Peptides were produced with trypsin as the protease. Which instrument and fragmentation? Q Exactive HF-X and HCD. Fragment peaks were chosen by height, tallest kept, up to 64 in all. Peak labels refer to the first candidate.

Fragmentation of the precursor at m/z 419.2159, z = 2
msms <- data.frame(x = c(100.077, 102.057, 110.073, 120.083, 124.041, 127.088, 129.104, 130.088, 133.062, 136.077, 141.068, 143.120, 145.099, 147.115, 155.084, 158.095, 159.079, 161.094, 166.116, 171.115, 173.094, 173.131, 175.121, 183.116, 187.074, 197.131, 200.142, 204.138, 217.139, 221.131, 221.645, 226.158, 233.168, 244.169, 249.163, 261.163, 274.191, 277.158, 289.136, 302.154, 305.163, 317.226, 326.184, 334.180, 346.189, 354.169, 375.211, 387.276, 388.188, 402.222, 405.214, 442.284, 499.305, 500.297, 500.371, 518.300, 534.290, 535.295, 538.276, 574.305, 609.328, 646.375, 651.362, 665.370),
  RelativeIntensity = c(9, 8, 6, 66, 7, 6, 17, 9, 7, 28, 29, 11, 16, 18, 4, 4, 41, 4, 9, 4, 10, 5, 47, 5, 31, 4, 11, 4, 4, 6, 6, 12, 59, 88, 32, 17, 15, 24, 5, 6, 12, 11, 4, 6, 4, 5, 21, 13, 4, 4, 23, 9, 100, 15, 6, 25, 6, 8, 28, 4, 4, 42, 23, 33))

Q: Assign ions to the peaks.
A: 102.057 -> Imm-E, 129.104 -> y1-H2O, 130.088 -> y1-NH3, 136.077 -> Imm-Y, 147.115 -> y1, 159.079 -> a2, 187.074 -> b2, 226.158 -> y2-H2O, 244.169 -> y2, 326.184 -> y5++, 375.211 -> y3, 538.276 -> y4, 651.362 -> y5

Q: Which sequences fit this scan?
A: GEIYMPK - strong

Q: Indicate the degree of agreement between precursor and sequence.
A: The calculated m/z comes out at 419.2124, for an error of +8.4 ppm.

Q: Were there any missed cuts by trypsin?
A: No site was missed.

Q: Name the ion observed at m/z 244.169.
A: You are looking at y2 at m/z 244.169, which corresponds to the last 2 residues (PK), charge 1+.